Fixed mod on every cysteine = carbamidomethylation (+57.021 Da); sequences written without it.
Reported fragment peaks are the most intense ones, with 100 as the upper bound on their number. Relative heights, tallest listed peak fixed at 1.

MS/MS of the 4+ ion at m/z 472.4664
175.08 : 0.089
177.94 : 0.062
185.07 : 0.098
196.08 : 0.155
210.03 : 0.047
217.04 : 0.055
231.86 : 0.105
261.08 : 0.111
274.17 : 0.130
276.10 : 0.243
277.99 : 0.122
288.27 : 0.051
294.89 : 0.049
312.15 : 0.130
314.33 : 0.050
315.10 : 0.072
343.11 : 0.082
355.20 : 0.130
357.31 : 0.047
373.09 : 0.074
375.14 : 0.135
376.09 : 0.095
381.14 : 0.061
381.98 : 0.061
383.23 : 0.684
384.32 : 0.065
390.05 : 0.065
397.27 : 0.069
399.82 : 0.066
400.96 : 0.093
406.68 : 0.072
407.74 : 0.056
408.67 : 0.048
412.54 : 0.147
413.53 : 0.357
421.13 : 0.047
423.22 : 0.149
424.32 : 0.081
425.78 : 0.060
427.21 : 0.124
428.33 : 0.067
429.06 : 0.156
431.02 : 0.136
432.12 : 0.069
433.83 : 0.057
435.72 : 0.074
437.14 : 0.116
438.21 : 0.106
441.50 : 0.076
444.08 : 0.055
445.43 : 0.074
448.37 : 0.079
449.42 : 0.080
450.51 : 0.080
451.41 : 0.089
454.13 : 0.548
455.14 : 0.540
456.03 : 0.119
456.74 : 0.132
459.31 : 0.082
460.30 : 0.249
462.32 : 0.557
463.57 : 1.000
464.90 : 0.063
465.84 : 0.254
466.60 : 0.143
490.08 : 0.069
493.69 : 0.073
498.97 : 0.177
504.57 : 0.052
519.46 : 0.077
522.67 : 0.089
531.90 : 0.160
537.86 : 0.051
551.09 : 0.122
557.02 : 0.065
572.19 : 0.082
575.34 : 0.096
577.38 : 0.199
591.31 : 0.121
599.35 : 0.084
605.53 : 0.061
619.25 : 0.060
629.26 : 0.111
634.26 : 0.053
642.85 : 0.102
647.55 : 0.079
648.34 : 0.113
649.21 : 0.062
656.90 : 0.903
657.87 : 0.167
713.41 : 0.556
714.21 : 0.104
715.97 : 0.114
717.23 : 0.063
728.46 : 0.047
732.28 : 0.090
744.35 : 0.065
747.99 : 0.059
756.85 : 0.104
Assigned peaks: 175.08 = y_1 +R; 276.10 = y_2 +T; 375.14 = y_3 +V; 462.32 = y_4 +S; 575.34 = y_5 +L; 599.35 = b_5; 591.31 = b_10++; 656.90 = b_11++ +M; 756.85 = b_13++ +LS; 713.41 = b_12++ or b_6
Sequences that fit:
  FAHQDNEHDSMLSVTR | 0.99
Molecular formula: C78H119N25O28S; Precursor error: -0.6 ppm; Backbone bonds with an ion: 7 of 15

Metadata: Digestion of the proteins employed trypsin. MS/MS fragmentation: CID. Fragment m/z values are accurate only to about 0.5.